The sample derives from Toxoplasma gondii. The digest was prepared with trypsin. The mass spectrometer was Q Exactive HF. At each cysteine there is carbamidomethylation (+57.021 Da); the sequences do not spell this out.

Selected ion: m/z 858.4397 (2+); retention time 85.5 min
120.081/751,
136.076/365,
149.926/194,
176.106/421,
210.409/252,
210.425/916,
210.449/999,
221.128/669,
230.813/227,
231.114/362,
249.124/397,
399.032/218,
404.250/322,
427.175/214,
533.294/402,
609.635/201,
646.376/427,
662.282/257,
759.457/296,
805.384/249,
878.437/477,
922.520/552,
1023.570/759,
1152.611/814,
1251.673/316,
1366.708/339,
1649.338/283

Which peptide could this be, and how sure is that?
FTTDVETYIIESGLK (prob. 0.99)

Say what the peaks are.
120.081 -> Imm-F, 136.076 -> Imm-Y, 221.128 -> a2, 231.114 -> b2-18, 249.124 -> b2, 404.250 -> y4, 533.294 -> y5, 646.376 -> y6, 759.457 -> y7, 922.520 -> y8, 1023.570 -> y9, 1152.611 -> y10, 1251.673 -> y11, 1366.708 -> y12

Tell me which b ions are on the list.
b2.

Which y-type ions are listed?
y4, y5, y6, y7, y8, y9, y10, y11 and y12.

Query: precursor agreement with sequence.
The calculated m/z equals 858.4405; accordingly, the error equals -1.0 ppm.